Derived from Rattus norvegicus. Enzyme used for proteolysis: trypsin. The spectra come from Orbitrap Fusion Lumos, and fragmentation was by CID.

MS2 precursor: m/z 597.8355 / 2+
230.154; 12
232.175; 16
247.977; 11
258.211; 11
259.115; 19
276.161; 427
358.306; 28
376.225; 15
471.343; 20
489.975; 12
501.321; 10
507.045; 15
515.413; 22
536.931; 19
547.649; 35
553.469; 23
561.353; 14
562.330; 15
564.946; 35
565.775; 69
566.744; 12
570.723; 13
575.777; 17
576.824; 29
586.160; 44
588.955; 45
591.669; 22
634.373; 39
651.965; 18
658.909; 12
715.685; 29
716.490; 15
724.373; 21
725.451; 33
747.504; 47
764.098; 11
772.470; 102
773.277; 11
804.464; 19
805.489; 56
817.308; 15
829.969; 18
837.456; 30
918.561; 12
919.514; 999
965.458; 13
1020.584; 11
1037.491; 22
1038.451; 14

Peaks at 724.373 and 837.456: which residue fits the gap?
Observed difference: 113.083. Matching residue: leucine or isoleucine (L/I). Residue mass: 113.084.

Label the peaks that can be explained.
276.161 -> y2 +TR, 724.373 -> y6, 837.456 -> y7 +L, 634.373 -> b3 +[+229.1629]-QLY, 804.464 -> b5 +IG, 919.514 -> b6 +D, 1020.584 -> b7 +T

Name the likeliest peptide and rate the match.
[+229.1629]-QLYIGDTR
Confidence in the match: 98%

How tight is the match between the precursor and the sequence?
The theoretical m/z is 597.8376, which gives an error of -3.6 ppm.

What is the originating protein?
Glycine N-methyltransferase (Gnmt, P13255), residues 32 to 39.